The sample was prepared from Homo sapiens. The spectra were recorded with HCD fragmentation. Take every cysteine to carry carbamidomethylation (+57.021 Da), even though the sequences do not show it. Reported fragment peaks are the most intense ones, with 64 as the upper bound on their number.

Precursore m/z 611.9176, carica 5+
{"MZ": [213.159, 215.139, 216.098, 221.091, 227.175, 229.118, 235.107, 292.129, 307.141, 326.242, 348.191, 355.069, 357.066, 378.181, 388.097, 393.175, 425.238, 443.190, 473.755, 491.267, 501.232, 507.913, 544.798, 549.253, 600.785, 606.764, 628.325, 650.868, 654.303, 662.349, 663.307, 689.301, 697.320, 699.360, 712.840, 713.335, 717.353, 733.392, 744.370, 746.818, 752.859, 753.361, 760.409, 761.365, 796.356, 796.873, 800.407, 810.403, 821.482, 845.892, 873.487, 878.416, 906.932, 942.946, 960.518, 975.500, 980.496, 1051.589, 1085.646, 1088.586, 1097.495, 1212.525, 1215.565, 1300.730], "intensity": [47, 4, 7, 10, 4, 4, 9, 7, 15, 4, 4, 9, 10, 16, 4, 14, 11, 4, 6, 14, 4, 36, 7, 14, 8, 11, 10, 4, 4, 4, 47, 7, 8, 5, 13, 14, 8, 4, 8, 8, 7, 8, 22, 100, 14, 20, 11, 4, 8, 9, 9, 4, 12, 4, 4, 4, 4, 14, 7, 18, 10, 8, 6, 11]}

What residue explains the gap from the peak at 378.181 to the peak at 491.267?
Gap 113.086: leucine or isoleucine (L/I), residue mass 113.084.

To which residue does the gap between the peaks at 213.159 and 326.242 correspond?
Observed difference: 113.083. Matching residue: leucine or isoleucine (L/I). Residue mass: 113.084.

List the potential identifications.
VIILNHPGQISAGYAPVLDCHTAHIACK [99%]

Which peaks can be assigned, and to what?
* 213.159 = b2
* 216.098 = int. SAG
* 221.091 = int. GY
* 227.175 = int. II
* 229.118 = int. LD
* 235.107 = int. YA
* 292.129 = int. AGY
* 307.141 = y2
* 326.242 = b3
* 378.181 = y3
* 425.238 = int. PVLD
* 491.267 = y4
* 507.913 = y13^3
* 549.253 = y9^2
* 606.764 = y10^2
* 628.325 = y5
* 650.868 = b13^2
* 654.303 = y11-H2O^2
* 663.307 = y11^2
* 699.360 = y6
* 712.840 = y12^2
* 752.859 = y13-NH3^2
* 753.361 = y13-NH3^2 M+1
* 761.365 = y13^2
* 800.407 = y7
* 878.416 = y15^2
* 906.932 = y16^2
* 1085.646 = b10
* 1097.495 = y9
* 1212.525 = y10
* 1300.730 = b13

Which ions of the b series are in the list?
b2, b3, b10 and b13.